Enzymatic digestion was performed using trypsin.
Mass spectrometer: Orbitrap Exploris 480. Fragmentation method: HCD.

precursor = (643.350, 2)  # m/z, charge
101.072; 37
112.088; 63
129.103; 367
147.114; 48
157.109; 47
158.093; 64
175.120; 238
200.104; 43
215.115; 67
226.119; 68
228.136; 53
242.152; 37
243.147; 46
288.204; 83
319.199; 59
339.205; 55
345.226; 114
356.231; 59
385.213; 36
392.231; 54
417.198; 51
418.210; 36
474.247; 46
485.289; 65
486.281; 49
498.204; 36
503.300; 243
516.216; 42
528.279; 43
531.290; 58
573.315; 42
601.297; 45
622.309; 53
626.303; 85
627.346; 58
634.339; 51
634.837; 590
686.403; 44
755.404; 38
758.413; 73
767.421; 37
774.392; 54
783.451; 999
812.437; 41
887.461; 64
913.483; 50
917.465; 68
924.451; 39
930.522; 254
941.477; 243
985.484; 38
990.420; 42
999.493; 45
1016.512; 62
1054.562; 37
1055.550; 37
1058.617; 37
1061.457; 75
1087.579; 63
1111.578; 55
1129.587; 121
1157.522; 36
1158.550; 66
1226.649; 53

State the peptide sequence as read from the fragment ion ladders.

Since the precursor at m/z 643.350 has charge 2+, its neutral mass is 1284.685 Da.

The y series is read from the C-terminus and starts from water plus a proton (19.018):
y1 175.120: +156.102 = R
y3 345.226: +170.106 = a gap that may be A + V, or G + L/I (this step gives no order)
y ion 531.290: +186.064 = a gap that may be W, or A + D, or E + G (this step gives no order)
y ion 758.413: +227.123 = a gap that may be A + R, or L/I + N, or Q + V (this step gives no order)
y ion 887.461: +129.048 = E
y ion 1016.512: +129.051 = E
y ion 1129.587: +113.075 = L/I
From the last y ion up to MH+: 156.11 = R

b ions read from the N-terminal end; the starting point is a proton (1.007):
b ion 528.279: +527.272 = an open gap
b ion 755.404: +227.125 = a gap that may be A + R, or L/I + N, or Q + V (this step gives no order)
b ion 812.437: +57.033 = G
b ion 941.477: +129.040 = E
b ion 1054.562: +113.085 = L/I
b ion 1111.578: +57.016 = G
The gap from the last b ion to the whole peptide (MH+, less water) is 156.10, which corresponds to R

Combined: RLEE<227.125>GELGR. These steps give only the mass of each gap. L stands for leucine or isoleucine, which have the same mass.

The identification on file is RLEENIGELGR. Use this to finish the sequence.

NI accounts for the 227.125 gap (calc. 227.127).
The peptide's calculated mass is 1284.679 Da.

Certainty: very high
Ions assigned:
mz,ion
112.088,Imm-R-NH3
157.109,y1-H2O
158.093,y1-NH3
175.120,y1
215.115,y2-NH3
345.226,y3
528.279,b4
531.290,y5
627.346,y6-NH3
634.339,precursor-H2O++
634.837,precursor-NH3++
755.404,b6
758.413,y7
812.437,b7
887.461,y8
913.483,a8
924.451,b8-NH3
941.477,b8
1016.512,y9
1054.562,b9
1111.578,b10
1129.587,y10
Another precursor seems to contribute: LNKFPLVQNGR, 2+, precursor 643.38. Ions: b2 228.136, b3 356.231, y4 474.247, b4 503.300, y5 573.315, y7 783.451, y8 930.522, y9 1058.617